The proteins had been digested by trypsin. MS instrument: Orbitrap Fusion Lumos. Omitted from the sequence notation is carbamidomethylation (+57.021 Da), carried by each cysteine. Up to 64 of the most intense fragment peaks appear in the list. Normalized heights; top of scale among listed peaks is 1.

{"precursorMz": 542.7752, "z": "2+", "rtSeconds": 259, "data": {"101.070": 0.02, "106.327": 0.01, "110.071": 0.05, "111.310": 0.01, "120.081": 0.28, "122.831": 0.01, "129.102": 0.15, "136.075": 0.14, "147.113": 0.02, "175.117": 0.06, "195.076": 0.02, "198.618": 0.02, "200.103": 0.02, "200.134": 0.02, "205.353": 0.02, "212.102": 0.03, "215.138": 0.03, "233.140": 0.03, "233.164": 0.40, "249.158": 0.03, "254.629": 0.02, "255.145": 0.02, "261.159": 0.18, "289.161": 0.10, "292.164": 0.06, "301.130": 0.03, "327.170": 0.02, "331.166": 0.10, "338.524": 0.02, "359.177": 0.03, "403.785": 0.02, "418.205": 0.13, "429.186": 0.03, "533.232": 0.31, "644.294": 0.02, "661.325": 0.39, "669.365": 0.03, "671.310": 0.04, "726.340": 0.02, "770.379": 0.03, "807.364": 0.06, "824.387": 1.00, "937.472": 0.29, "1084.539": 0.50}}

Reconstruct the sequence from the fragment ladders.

The precursor m/z of 542.7752 at charge 2+ translates to a neutral mass of 1083.536 Da.

y series, reading in from the C-terminus, initial value water plus a proton (19.018):
y1 175.117: +156.099 = R
y2 289.161: +114.044 = N
y3 418.205: +129.044 = E
y4 533.232: +115.027 = D
y5 661.325: +128.093 = K
y6 824.387: +163.062 = Y
y7 937.472: +113.085 = L/I
Interval from the last y ion to the full peptide (MH+): 147.07 = F

Assigned peptide FLYKDENR, theoretical mass 1083.535 Da. The ladders do not distinguish L from I.

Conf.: very high, 99%
Fragment assignments: 120.081 imm F, 136.075 imm Y, 175.117 y_1, 233.164 a_2, 261.159 b_2, 289.161 y_2, 292.164 YK internal, 331.166 y_5++, 418.205 y_3, 533.232 y_4, 644.294 y_5-NH3, 661.325 y_5, 807.364 y_6-NH3, 824.387 y_6, 937.472 y_7, 1084.539 precursor